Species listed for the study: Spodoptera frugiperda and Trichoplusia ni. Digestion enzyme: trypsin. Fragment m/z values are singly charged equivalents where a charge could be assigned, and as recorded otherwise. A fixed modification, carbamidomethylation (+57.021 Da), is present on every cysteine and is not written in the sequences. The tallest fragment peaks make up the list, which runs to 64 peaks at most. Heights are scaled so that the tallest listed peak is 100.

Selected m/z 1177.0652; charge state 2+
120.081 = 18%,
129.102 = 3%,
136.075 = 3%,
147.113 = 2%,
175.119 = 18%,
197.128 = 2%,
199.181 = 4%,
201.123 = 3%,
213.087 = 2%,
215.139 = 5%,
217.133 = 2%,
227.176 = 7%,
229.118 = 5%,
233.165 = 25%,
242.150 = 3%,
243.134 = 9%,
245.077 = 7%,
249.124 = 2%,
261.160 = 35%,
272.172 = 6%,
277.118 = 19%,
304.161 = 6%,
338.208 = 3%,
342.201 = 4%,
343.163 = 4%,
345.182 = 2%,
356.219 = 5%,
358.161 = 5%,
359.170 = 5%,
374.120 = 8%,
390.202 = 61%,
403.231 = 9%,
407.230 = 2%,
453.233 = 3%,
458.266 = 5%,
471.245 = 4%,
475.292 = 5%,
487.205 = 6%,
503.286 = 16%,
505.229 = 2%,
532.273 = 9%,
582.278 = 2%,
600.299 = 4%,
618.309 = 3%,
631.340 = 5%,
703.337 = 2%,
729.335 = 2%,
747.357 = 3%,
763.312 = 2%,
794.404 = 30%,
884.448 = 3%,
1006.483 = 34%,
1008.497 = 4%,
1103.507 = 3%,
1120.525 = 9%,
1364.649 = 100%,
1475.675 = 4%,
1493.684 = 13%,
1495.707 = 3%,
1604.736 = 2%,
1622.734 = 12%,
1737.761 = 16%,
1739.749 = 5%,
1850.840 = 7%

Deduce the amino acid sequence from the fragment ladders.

Precursor m/z = 1177.0652, charge = 2+, neutral mass = 2352.116 Da.

y ladder, starting at 19.018 for water plus a proton, read from the C-terminus:
y1 175.119: +156.101 = R
y2 304.161: +129.042 = E
y3 403.231: +99.070 = V
y4 532.273: +129.042 = E
y5 631.340: +99.067 = V
y6 794.404: +163.064 = Y
y8 1006.483: +212.079 = perhaps D + P (order unknown)
y9 1120.525: +114.042 = N
y11 1364.649: +244.124 = perhaps F + P, or L/I + M (order unknown)
y12 1493.684: +129.035 = E
y13 1622.734: +129.050 = E
y14 1737.761: +115.027 = D
y15 1850.840: +113.079 = L/I
MH+ - last y ion: 502.28 = a gap (residues unknown)

b series, reading in from the N-terminus, initial value a proton (1.007):
b2 261.160: +260.153 = perhaps F + L/I (order unknown)
b3 390.202: +129.042 = E
b4 503.286: +113.084 = L/I

Combined: {260.153}ELLDEE{244.124}N{212.079}YVEVER. These steps give only the mass of each gap. Leu and Ile weigh the same, so both are written L.

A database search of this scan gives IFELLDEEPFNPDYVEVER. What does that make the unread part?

IF accounts for the 260.153 gap (calc. 260.152).
PF accounts for the 244.124 gap (calc. 244.121).
PD accounts for the 212.079 gap (calc. 212.080).
The peptide's calculated mass is 2352.116 Da.

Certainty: very high
Annotated peaks: 1364.65 -> y11 | 390.20 -> b3 | 261.16 -> b2 | 1006.48 -> y8 | 794.40 -> y6 | 233.17 -> a2 | 277.12 -> int FE | 120.08 -> imm. F | 175.12 -> y1 | 1737.76 -> y14 | 503.29 -> b4 | 1493.68 -> y12 | 1622.73 -> y13 | 532.27 -> y4 | 243.13 -> int EL | 403.23 -> y3 | 1120.53 -> y9 | 374.12 -> int DEE | 1850.84 -> y15 | 245.08 -> int DE | 227.18 -> int LL | 487.21 -> int LDEE | 304.16 -> y2 | 631.34 -> y5 | 229.12 -> int LD | 359.17 -> int PFN | 215.14 -> int EL-28 | 475.29 -> a4 | 358.16 -> int LDE | 356.22 -> int ELL | 471.25 -> int ELLD | 199.18 -> int LL-28 | 342.20 -> int LLD | 1475.68 -> y12-18 | 338.21 -> int ELL-18 | 136.08 -> imm. Y | 747.36 -> y12(2+) | 1103.51 -> y9-17 | 201.12 -> int LD-28 | 1604.74 -> y13-18 | 213.09 -> int PD | 249.12 -> int FE-28